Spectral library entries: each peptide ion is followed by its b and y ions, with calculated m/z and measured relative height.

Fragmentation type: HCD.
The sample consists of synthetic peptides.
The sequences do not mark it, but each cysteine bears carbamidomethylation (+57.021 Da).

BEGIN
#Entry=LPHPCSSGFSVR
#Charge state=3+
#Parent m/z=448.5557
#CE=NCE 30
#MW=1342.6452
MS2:
    175.12 (470) "y1"
    211.14 (50) "b2"
    254.65 (40) "y4++"
    274.19 (130) "y2"
    303.15 (50) "b5++"
    348.20 (270) "b3"
    361.22 (1000) "y3"
    498.73 (310) "y9++"
    508.29 (390) "y4"
    565.31 (840) "y5"
    567.26 (150) "y10++"
    605.29 (100) "b5"
    615.79 (230) "y11++"
    652.34 (320) "y6"
    692.32 (50) "b6"
    739.37 (190) "y7"
    836.37 (230) "b8"
    899.40 (120) "y8"
    996.46 (940) "y9"
END

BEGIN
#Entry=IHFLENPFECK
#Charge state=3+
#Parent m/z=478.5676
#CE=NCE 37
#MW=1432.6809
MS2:
    147.11 (120) "y1"
    251.15 (740) "b2"
    307.14 (620) "y2"
    340.66 (290) "y5++"
    398.22 (1000) "b3"
    436.19 (200) "y3"
    511.30 (140) "b4"
    583.25 (430) "y4"
    640.35 (120) "b5"
    680.31 (330) "y5"
    754.39 (80) "b6"
END

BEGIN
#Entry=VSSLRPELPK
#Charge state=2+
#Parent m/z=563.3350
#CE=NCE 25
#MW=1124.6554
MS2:
    147.11 (50) "y1"
    187.11 (90) "b2"
    244.17 (1000) "y2"
    357.25 (210) "y3"
    441.76 (70) "b8++"
    470.28 (100) "y8++"
    490.28 (110) "b9++"
    513.80 (190) "y9++"
    543.32 (100) "b5"
    583.34 (100) "y5"
    739.45 (30) "y6"
    769.42 (300) "b7"
    852.53 (20) "y7"
    882.50 (980) "b8"
    939.56 (100) "y8"
    1026.59 (70) "y9"
END

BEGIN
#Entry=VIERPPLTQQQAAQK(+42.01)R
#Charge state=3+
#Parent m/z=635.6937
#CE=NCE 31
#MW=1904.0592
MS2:
    175.12 (100) "y1"
    213.16 (230) "b2"
    272.66 (40) "y4++"
    298.18 (60) "b5++"
    342.20 (20) "b3"
    345.22 (120) "y2"
    346.71 (20) "b6++"
    403.25 (10) "b7++"
    453.77 (60) "b8++"
    473.28 (230) "y3"
    498.30 (330) "b4"
    517.80 (70) "b9++"
    544.32 (630) "y4"
    581.83 (110) "b10++"
    595.36 (20) "b5"
    615.36 (1000) "y5"
    645.86 (110) "b11++"
    655.86 (20) "y11++"
    681.38 (70) "b12++"
    704.39 (200) "y12++"
    743.42 (660) "y6"
    782.44 (90) "y13++"
    805.49 (380) "b7"
    846.96 (660) "y14++"
    871.47 (400) "y7"
    903.50 (150) "y15++"
    906.54 (340) "b8"
    999.53 (70) "y8"
    1034.60 (340) "b9"
    1100.58 (40) "y9"
    1162.66 (160) "b10"
    1290.72 (10) "b11"
    1407.77 (10) "y12"
END

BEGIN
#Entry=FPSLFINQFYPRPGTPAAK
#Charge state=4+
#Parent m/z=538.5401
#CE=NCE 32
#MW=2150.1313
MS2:
    147.11 (293) "y1"
    218.15 (244) "y2"
    245.13 (98) "b2"
    289.19 (49) "y3"
    332.16 (98) "b3"
    399.24 (73) "y8++"
    445.24 (585) "b4"
    447.76 (293) "y9++"
    529.29 (219) "y10++"
    592.31 (1000) "b5"
    602.83 (98) "y11++"
    705.40 (366) "b6"
    819.44 (122) "b7"
    947.50 (122) "b8"
END